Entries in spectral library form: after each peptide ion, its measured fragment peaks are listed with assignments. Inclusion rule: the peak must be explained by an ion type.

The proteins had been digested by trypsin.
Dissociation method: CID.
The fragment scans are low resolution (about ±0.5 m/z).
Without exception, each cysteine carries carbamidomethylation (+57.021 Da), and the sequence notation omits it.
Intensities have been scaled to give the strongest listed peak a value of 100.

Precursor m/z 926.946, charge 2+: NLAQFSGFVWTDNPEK
1279.50 (100) (y11),
889.49 (99) (y7),
1426.61 (76) (y12),
1192.48 (76) (y10),
918.06 (62) (precursor-H2O++),
1150.49 (50) (b10),
813.49 (49) (y14++),
988.42 (48) (y8),
964.54 (42) (b9),
703.16 (41) (y6),
870.05 (34) (y15++),
1480.70 (25) (b13),
1554.60 (24) (y13),
865.25 (24) (b8),
1193.44 (21) (y10 M+1)
Probability: 99%

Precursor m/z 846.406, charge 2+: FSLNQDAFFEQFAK
987.47 (100) (y8),
1230.53 (92) (y10),
769.28 (76) (y6),
776.25 (53) (b7),
1102.35 (42) (y9),
1309.41 (34) (b11-H2O),
1344.50 (33) (y11),
729.24 (29) (y12++),
462.10 (23) (b4)
Probability: 98%